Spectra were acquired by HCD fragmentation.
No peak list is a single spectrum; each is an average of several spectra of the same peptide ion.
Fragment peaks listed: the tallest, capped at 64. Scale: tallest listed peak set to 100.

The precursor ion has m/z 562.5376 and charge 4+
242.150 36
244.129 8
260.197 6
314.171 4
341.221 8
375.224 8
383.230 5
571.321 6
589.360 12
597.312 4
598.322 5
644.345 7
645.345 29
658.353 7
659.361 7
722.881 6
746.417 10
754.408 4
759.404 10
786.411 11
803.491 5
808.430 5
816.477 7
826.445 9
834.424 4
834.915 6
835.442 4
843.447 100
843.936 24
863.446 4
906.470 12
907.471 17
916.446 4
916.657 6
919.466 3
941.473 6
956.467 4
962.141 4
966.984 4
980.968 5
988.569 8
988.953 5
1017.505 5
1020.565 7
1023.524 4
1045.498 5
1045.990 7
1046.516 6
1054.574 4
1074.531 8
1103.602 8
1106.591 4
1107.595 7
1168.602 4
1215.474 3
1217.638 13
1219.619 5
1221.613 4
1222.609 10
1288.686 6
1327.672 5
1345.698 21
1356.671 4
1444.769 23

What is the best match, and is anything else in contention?
DGKM[Oxidation]NIQVGANDGQTITIDLK 99%

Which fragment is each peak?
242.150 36 none
244.129 8 none
260.197 6 y2+
314.171 4 none
341.221 8 int. IQV
375.224 8 y3+
383.230 5 none
571.321 6 none
589.360 12 y5+
597.312 4 none
598.322 5 none
644.345 7 none
645.345 29 none
658.353 7 none
659.361 7 none
722.881 6 y14++
746.417 10 none
754.408 4 none
759.404 10 none
786.411 11 none
803.491 5 y7+
808.430 5 none
816.477 7 none
826.445 9 none
834.424 4 none
834.915 6 none
835.442 4 none
843.447 100 y16++
843.936 24 y16++ isotope
863.446 4 none
906.470 12 none
907.471 17 none
916.446 4 none
916.657 6 none
919.466 3 none
941.473 6 none
956.467 4 none
962.141 4 none
966.984 4 none
980.968 5 none
988.569 8 y9+
988.953 5 none
1017.505 5 none
1020.565 7 none
1023.524 4 none
1045.498 5 none
1045.990 7 none
1046.516 6 none
1054.574 4 none
1074.531 8 none
1103.602 8 y10+
1106.591 4 none
1107.595 7 none
1168.602 4 none
1215.474 3 none
1217.638 13 y11+
1219.619 5 none
1221.613 4 none
1222.609 10 none
1288.686 6 y12+
1327.672 5 y13-H2O+
1345.698 21 y13+
1356.671 4 none
1444.769 23 y14+

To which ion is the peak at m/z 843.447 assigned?
Peak at m/z 843.447, assigned y16++: the last 16 residues (IQVGANDGQTITIDLK), charge 2+.

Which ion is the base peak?
m/z 843.447, ion y16++, the last 16 residues (IQVGANDGQTITIDLK), charge 2+.

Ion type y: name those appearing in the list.
y2, y3, y5, y7, y9, y10, y11, y12, y13, y14 and y16.